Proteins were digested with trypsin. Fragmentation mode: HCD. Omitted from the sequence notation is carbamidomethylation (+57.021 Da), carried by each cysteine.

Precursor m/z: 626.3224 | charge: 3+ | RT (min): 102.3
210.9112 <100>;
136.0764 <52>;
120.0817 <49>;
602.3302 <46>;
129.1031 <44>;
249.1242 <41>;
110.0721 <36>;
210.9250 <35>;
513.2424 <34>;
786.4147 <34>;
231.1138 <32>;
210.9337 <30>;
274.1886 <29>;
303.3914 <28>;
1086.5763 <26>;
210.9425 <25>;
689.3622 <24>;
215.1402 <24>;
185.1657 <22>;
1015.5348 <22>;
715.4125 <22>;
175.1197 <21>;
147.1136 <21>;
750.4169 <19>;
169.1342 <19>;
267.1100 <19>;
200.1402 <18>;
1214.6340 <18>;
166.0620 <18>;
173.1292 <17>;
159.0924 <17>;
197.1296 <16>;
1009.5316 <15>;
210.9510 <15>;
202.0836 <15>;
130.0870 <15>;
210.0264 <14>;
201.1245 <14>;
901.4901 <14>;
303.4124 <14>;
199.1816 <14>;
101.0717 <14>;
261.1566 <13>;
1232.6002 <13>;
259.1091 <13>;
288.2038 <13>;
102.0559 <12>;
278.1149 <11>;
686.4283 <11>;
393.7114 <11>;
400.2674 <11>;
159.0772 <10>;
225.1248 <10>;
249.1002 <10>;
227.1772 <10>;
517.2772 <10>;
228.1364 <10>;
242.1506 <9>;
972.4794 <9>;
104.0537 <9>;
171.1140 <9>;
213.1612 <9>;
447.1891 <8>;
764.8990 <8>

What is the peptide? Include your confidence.
* VTPVTFPYGEPTAQDVR (prob. 98%)

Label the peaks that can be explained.
imm. Y = 136.08, imm. F = 120.08, y7 = 786.41, y2 = 274.19, y6 = 689.36, y1 = 175.12, a2 = 173.13, b2 = 201.12, imm. Q = 101.07, y11 = 1232.60, imm. E = 102.06, y7++ = 393.71, y4 = 517.28, y9 = 972.48, internal PYGE = 447.19

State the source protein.
Large ribosomal subunit protein uL30m (mRpL30, Q8SYI9), residues 111 to 127.

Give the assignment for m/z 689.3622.
It is y6 at m/z 689.3622: the last 6 residues (TAQDVR), charge 1+.